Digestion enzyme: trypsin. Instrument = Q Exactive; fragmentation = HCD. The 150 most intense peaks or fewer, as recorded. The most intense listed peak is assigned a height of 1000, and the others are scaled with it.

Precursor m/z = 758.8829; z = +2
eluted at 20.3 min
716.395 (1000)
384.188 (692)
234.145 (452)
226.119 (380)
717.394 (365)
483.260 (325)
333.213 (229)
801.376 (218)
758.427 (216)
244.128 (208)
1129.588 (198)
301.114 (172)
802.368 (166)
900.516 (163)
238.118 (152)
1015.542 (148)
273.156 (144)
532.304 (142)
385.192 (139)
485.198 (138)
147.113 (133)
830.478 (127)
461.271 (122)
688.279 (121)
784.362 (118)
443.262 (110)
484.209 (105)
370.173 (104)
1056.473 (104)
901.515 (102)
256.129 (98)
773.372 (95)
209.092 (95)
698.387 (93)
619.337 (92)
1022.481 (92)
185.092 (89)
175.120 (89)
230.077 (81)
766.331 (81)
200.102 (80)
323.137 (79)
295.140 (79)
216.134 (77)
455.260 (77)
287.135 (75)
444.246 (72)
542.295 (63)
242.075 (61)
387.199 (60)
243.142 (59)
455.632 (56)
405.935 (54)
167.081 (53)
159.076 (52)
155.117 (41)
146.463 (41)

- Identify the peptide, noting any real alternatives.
  1. GSDKNDALPSAQVSK: almost certain

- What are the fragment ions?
  y_1 147.113; y_2 234.145; y_3 333.213; y_4 461.271; y_5 532.304; y_6 619.337; y_7 716.395; y_9 900.516; y_10 1015.542; y_11 1129.588; b_8 801.376; y_2-18 216.134; y_4-18 443.262; y_4-17 444.246; y_7-18 698.387; b_3-18 242.075; b_4-18 370.173; b_5-18 484.209; b_5-17 485.198; int SA 159.076; int PS-18 167.081; int PS 185.092; int AQ 200.102; int ND 230.077; int PSA-18 238.118; int DK 244.128; int PSA 256.129; int SAQ 287.135; int NDA 301.114; int PSAQ 384.188; int PSAQ iso1 385.192; y_7 iso1 717.394; y_9 iso1 901.515

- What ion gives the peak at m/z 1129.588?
  The signal at m/z 1129.588 corresponds to y_11, namely the last 11 residues (NDALPSAQVSK), charge 1+.

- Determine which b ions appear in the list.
  b8.